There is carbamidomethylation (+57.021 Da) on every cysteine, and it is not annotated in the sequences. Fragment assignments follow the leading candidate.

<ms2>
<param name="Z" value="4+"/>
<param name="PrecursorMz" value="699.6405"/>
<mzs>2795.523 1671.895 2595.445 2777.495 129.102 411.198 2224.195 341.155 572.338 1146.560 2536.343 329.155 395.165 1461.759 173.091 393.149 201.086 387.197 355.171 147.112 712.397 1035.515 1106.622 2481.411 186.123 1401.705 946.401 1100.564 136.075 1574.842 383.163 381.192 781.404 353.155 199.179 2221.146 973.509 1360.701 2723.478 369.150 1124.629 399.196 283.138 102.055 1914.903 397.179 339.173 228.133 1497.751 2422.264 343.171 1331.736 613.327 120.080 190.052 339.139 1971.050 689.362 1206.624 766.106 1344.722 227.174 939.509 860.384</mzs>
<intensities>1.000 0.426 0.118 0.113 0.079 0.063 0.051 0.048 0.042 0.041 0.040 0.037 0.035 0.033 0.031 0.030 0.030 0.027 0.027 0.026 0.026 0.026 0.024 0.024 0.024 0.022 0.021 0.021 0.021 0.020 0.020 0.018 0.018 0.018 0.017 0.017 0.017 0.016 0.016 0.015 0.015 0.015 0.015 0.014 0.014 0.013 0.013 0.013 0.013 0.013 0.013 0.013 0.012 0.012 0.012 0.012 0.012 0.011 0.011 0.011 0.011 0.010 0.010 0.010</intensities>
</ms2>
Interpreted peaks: 102.06 is imm. E; 120.08 is imm. F; 129.10 is y1-H2O; 147.11 is y1; 173.09 is a2; 201.09 is b2; 572.34 is y5; 613.33 is b6; 712.40 is b7; 766.11 is y20^3; 1100.56 is y9; 1106.62 is b11-H2O; 1124.63 is b11; 1360.70 is y11; 1461.76 is y12; 1574.84 is y13; 1671.90 is y14; 1971.05 is y17; 2224.20 is b20; 2481.41 is y22; 2536.34 is b23; 2595.45 is y23; 2795.52 is parent
First choice: AENGKLVINGKPITIFQERDPTNIK
P(correct): 0.99
Explained intensity: 70% | Bond coverage: 14 of 24 | Neutral mass: 2794.533 Da

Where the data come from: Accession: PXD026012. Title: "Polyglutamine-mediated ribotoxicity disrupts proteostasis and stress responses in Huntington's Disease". Organisms in this study: Homo sapiens and Mus musculus. Polysome or detergent-resistant aggregate proteins precipitated with methanol-chloroform, reduced, alkylated and trypsin digested in urea. Peptides were separated by nanoLC on a C18 EASY-Spray column and analysed by data-dependent MS/MS on a Q Exactive Plus or Orbitrap Elite. Experimental condition: method: HCD, Orbitrap MS/MS peak list (MaxQuant). The peptides come from proteins digested with trypsin. Processing: isotope clusters collapsed and converted to charge 1; other peaks left as measured.